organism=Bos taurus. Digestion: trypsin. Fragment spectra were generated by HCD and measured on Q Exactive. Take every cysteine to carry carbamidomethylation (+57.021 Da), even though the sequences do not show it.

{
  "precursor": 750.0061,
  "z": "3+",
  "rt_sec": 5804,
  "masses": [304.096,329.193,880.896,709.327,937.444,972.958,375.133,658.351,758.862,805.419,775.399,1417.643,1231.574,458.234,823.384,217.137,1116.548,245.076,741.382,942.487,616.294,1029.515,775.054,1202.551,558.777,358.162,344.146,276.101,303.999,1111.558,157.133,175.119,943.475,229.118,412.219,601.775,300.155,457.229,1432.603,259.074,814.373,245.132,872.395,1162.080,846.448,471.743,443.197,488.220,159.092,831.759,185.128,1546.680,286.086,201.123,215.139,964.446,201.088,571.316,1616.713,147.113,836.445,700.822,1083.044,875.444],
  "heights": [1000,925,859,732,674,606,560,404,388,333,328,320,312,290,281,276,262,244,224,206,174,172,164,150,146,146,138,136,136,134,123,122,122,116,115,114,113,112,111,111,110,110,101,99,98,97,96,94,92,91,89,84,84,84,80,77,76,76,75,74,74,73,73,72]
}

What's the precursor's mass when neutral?
It comes to 2246.996 Da, via (m/z − 1.00728) × 3.

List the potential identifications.
DGMALDEVWDSSHFSLEPGR - 0.99

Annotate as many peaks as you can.
304.10 (b3), 329.19 (y3), 880.90 (y15^2+), 709.33 (y12^2+), 937.44 (y16^2+), 972.96 (y17^2+), 375.13 (b4), 658.35 (y6), 758.86 (y13^2+), 805.42 (y7), 1417.64 (y12), 1231.57 (y11), 458.23 (y4), 823.38 (y14^2+), 1116.55 (y10), 245.08 (DE internal), 942.49 (y8), 616.29 (y11^2+), 1029.52 (y9), 558.78 (y10^2+), 358.16 (LDE internal), 344.15 (DEV internal), 276.10 (a3), 157.13 (AL-CO internal), 175.12 (y1), 229.12 (LD internal), 300.16 (ALD internal), 457.23 (LDEV internal), 814.37 (y14-H2O^2+), 471.74 (y8^2+), 488.22 (b5), 159.09 (W immonium), 185.13 (AL internal), 286.09 (b3-H2O), 201.12 (SL internal), 964.45 (y17-NH3^2+), 571.32 (y5), 700.82 (y12-NH3^2+)